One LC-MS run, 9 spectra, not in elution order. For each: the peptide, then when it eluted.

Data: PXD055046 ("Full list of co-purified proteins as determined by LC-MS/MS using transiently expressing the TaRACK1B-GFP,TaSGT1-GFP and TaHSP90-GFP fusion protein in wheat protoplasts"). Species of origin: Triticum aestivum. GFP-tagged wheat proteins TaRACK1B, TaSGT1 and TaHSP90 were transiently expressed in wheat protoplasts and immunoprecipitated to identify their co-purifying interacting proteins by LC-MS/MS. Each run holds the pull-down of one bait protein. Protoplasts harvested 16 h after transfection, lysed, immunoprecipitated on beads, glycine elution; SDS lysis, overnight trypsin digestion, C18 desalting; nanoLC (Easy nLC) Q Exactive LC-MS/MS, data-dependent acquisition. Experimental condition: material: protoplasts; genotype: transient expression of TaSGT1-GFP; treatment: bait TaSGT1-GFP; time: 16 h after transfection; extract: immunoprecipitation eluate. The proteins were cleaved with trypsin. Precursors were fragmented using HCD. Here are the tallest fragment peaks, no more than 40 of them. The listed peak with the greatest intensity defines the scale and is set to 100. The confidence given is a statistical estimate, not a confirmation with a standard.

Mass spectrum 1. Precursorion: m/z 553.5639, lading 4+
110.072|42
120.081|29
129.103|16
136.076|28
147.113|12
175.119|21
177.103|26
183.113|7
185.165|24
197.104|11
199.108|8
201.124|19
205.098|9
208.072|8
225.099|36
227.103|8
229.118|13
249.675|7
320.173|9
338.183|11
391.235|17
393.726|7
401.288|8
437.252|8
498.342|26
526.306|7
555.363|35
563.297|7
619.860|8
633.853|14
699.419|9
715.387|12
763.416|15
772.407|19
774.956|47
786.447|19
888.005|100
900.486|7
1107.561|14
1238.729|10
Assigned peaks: 175.119 y1+ +R, 401.288 y3+ +LI, 498.342 y4+ +P, 249.675 y4++, 555.363 y5+ +G, 1238.729 y11+, 774.956 y14++ +PGR, 888.005 y16++ +PE, 437.252 b4+, 633.853 b12++, 715.387 b13++ +Y, 772.407 b14++ +N, 185.165 a2+, 183.113 internal-LS-H2O, 197.104 internal-SH-CO, 199.108 internal-PE-CO, 201.124 internal-LS, 225.099 internal-SH, 227.103 internal-PE, 320.173 internal-LSH-H2O, 338.183 internal-LSH, 110.072 H immonium, 136.076 Y immonium
Proposed sequence: VLSHPEPGRPPVYNIGPLIR
Assignment confidence: high
Close rivals: none
Elution time: 40.1 minutes

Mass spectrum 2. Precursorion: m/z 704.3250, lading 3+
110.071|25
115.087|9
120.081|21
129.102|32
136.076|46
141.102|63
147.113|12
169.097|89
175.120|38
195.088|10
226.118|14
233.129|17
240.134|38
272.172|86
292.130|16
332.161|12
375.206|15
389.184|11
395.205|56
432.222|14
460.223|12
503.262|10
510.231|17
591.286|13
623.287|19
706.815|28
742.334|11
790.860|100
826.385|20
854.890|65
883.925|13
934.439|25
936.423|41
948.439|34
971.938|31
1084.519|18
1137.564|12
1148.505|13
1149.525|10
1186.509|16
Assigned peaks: 175.120 y1+ +R, 395.205 y3+ +YG, 510.231 y4+ +D, 706.815 y13++, 742.334 y14++ +A, 790.860 y15++ +P, 826.385 y16++ +A, 854.890 y17++ +G, 936.423 y18++ +Y, 971.938 y19++ +A, 169.097 b2+ +AP, 240.134 b3+ +A, 460.223 b5+ +YG, 141.102 a2+, 432.222 a5+, 226.118 internal-GAP, 292.130 internal-AYG, 332.161 internal-PAY, 389.184 internal-PAYG, 136.076 Y immonium
Proposed sequence: APAYGAPAPAYGGGREDDYGR
Assignment confidence: high
Close rivals: none
Elution time: 27.2 minutes

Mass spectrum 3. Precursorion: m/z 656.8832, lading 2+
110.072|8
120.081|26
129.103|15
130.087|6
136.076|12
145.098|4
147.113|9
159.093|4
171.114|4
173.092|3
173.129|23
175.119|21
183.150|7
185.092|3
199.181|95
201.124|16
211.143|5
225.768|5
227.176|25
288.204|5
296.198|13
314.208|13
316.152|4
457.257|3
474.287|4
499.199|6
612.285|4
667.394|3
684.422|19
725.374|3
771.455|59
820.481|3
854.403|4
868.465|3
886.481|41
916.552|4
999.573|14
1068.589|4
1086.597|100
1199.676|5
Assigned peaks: 175.119 y1+ +R, 288.204 y2+ +L, 474.287 y3+ +W, 684.422 y5+ +PL, 771.455 y6+ +S, 886.481 y7+ +D, 999.573 y8+ +L, 1086.597 y9+ +S, 1199.676 y10+ +I, 227.176 b2+ +LI, 314.208 b3+ +S, 457.257 y3-NH3+, 667.394 y5-NH3+, 868.465 y7-H2O+, 1068.589 y9-H2O+, 296.198 b3-H2O+, 199.181 a2+, 173.129 internal-IS-CO, 183.150 internal-PL-CO, 185.092 internal-SP, 201.124 internal-IS, 211.143 internal-PL, 316.152 internal-SLD, 159.093 W immonium
Proposed sequence: LISLDSPLWLR
Assignment confidence: high
Close rivals: none
Elution time: 61.9 minutes

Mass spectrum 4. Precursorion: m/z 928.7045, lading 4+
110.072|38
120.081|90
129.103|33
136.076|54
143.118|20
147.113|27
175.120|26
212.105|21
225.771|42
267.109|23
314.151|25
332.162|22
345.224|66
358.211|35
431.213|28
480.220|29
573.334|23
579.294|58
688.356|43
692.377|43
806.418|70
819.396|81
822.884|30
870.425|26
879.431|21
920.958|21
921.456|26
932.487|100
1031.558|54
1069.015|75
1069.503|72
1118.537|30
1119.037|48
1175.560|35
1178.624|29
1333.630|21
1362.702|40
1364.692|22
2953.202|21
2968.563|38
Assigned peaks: 175.120 y1+ +R, 345.224 y3+ +GL, 573.334 y5+ +ID, 688.356 y6+ +D, 819.396 y7+ +M, 932.487 y8+ +L, 1031.558 y9+ +V, 1178.624 y10+ +F, 1362.702 y12+ +PS, 267.109 b2+ +HE, 480.220 b5+ +GGV, 579.294 b6+ +V, 692.377 b7+ +I, 806.418 b8+ +N, 1333.630 b15+, 822.884 b18++ +HSS, 879.431 b19++ +I, 1069.015 b22++ +TYD, 1118.537 b23++ +V, 1175.560 b24++ +N, 870.425 b19-H2O++, 920.958 b20-H2O++, 921.456 b20-NH3++, 314.151 internal-PSF-H2O, 332.162 internal-PSF, 110.072 H immonium, 120.081 F immonium, 136.076 Y immonium, 1119.037 b23++ isotope
Proposed sequence: HEGGVVINPGSGTGAHSSITYDVNPSFVLMDIDGLR
Assignment confidence: high
Close rivals: none
Elution time: 61.9 minutes

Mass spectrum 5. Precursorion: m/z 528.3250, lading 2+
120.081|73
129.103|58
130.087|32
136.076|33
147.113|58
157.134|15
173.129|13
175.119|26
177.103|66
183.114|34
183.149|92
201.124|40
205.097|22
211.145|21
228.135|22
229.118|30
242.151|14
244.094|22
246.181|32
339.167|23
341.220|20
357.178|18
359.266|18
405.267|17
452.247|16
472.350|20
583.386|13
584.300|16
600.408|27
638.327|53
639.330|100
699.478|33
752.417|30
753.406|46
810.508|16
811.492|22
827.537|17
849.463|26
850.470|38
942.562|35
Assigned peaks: 147.113 y1+ +K, 246.181 y2+ +V, 359.266 y3+ +I, 472.350 y4+ +L, 600.408 y5+ +Q, 699.478 y6+ +V, 827.537 y7+ +Q, 942.562 y8+ +D, 229.118 b2+ +LD, 357.178 b3+ +Q, 584.300 b5+ +VQ, 129.103 y1-H2O+, 130.087 y1-NH3+, 583.386 y5-NH3+, 810.508 y7-NH3+, 339.167 b3-H2O+, 201.124 a2+, 341.220 internal-VQL
Proposed sequence: LDQVQLIVK
Assignment confidence: high
Close rivals: none
Elution time: 39.2 minutes

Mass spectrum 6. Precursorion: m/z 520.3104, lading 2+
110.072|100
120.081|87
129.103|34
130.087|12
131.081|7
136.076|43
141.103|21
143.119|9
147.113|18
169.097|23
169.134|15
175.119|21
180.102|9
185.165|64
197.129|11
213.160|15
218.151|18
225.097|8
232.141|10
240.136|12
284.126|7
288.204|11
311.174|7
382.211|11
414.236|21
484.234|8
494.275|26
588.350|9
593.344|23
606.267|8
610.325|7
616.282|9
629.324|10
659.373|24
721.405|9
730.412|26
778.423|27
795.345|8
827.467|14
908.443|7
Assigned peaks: 147.113 y1+ +K, 218.151 y2+ +A, 659.373 y7+, 730.412 y8+ +A, 827.467 y9+ +P, 414.236 y9++, 213.160 b2+ +LV, 129.103 y1-H2O+, 130.087 y1-NH3+, 185.165 a2+, 240.136 internal-PAA, 311.174 internal-PAAA, 382.211 internal-PAAAA
Proposed sequence: LVPAAAAIDAK
Assignment confidence: high
Close rivals: none
Elution time: 30.6 minutes

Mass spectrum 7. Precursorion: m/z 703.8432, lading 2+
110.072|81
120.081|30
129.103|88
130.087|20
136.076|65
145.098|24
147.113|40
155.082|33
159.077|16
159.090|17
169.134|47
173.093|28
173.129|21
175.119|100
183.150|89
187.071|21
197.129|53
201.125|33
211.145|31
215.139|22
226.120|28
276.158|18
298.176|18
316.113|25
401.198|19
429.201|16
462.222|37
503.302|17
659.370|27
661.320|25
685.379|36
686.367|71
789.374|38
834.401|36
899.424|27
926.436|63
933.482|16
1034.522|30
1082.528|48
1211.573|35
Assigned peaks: 147.113 y1+ +K, 503.302 y4+ +GWL, 834.401 y7+ +DSE, 933.482 y8+ +V, 1034.522 y9+ +T, 173.093 b2+ +AT, 129.103 y1-H2O+, 130.087 y1-NH3+, 155.082 b2-H2O+, 226.120 b3-H2O+, 145.098 a2+, 159.090 W immonium
Proposed sequence: ATAETVDSEGWLK
Assignment confidence: high
Close rivals: none
Probable second peptide in the scan: VPLSAADELEGVHQEEVER (3+, m/z 703.01): 175.119 y1+, 197.129 b2+, 661.320 y5+, 789.374 y6+, 926.436 y7+, 1082.528 y9+, 1211.573 y10+
Elution time: 37.1 minutes

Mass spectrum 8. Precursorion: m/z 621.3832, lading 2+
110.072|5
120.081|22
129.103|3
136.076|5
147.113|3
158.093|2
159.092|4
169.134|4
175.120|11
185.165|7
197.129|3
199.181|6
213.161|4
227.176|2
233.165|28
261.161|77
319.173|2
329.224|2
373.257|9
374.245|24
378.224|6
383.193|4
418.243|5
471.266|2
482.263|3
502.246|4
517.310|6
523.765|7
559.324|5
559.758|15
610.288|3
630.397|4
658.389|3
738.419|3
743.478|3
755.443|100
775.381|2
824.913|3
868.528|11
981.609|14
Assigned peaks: 175.120 y1+ +R, 373.257 y3+ +VV, 559.324 y5+ +AD, 658.389 y6+ +V, 755.443 y7+ +P, 378.224 y7++, 868.528 y8+ +I, 981.609 y9+ +L, 261.161 b2+ +IF, 374.245 b3+ +L, 158.093 y1-NH3+, 738.419 y7-NH3+, 233.165 a2+, 169.134 internal-PV-CO, 197.129 internal-PV, 199.181 internal-LI-CO, 227.176 internal-LI, 383.193 internal-PVAD, 482.263 internal-PVADV, 120.081 F immonium
Proposed sequence: IFLIPVADVVR
Assignment confidence: high
Close rivals: none
Elution time: 62.9 minutes

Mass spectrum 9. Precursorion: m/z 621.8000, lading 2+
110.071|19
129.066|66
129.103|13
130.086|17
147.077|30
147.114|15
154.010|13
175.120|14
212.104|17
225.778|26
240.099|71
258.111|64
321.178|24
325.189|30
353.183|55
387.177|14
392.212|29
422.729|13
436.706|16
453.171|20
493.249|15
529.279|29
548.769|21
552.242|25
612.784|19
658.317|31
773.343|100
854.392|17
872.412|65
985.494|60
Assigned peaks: 147.114 y1+ +K, 321.178 y3+ +SS, 392.212 y4+ +A, 529.279 y5+ +H, 658.317 y6+ +E, 773.343 y7+ +D, 387.177 y7++, 872.412 y8+ +V, 436.706 y8++, 985.494 y9+ +L, 493.249 y9++, 258.111 b2+ +EQ, 129.103 y1-H2O+, 130.086 y1-NH3+, 854.392 y8-H2O+, 548.769 y10-NH3++, 240.099 b2-H2O+, 353.183 b3-H2O+, 453.171 internal-DEHA, 110.071 H immonium
Proposed sequence: EQLVDEHASSK
Assignment confidence: high
Close rivals: none
Elution time: 12.4 minutes